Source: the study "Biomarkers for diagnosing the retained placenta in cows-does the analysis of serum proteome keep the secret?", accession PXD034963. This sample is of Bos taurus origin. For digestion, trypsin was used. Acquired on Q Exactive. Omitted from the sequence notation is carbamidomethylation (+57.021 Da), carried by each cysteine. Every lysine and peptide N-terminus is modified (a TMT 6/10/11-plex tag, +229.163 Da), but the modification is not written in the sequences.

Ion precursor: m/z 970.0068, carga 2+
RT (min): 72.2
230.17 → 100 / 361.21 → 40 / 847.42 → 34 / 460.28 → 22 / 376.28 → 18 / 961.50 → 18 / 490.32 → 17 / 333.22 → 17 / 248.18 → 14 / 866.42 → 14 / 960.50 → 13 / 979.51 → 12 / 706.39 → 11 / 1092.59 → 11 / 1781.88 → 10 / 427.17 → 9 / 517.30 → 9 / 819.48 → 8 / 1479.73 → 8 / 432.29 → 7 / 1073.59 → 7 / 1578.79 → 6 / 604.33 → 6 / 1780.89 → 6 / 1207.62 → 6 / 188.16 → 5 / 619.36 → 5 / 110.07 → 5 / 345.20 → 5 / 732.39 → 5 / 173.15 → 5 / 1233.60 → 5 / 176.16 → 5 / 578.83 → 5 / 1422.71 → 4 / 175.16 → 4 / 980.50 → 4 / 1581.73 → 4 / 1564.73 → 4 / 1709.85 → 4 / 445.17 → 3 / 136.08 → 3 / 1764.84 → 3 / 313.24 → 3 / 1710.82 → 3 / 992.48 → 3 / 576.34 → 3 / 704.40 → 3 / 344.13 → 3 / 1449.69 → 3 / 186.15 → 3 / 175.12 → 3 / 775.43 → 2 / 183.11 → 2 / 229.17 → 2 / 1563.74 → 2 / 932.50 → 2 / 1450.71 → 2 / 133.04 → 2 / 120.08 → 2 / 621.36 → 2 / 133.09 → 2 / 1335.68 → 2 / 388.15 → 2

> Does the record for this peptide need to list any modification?
No, there is none to report.

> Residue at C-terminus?
Lysine, written K.

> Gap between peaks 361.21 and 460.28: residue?
The residue mass of valine (V) is 99.07, which matches the gap of 99.07.

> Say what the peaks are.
[(376.28, "y1 +K"), (490.32, "y2 +N"), (619.36, "y3 +E"), (706.39, "y4 +S"), (866.42, "y5 +C"), (979.51, "y6 +L"), (1092.59, "y7 +I"), (1207.62, "y8 +D"), (1335.68, "y9 +Q"), (1422.71, "y10 +S"), (1479.73, "y11 +G"), (1578.79, "y12 +V"), (361.21, "b1 +M"), (460.28, "b2 +V"), (517.30, "b3 +G"), (604.33, "b4 +S"), (732.39, "b5 +Q"), (847.42, "b6 +D"), (960.50, "b7 +I"), (1073.59, "b8 +L"), (1449.69, "b11 +CSE"), (1563.74, "b12 +N"), (333.22, "a1"), (432.29, "a2"), (576.34, "a4"), (704.40, "a5"), (932.50, "a7"), (961.50, "p-NH3 2+"), (388.15, "int. GSQD"), (133.04, "imm(C(cam))"), (230.17, "intact tag"), (1564.73, "b12 13C")]

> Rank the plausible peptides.
1) MVGSQDILCSENK - confident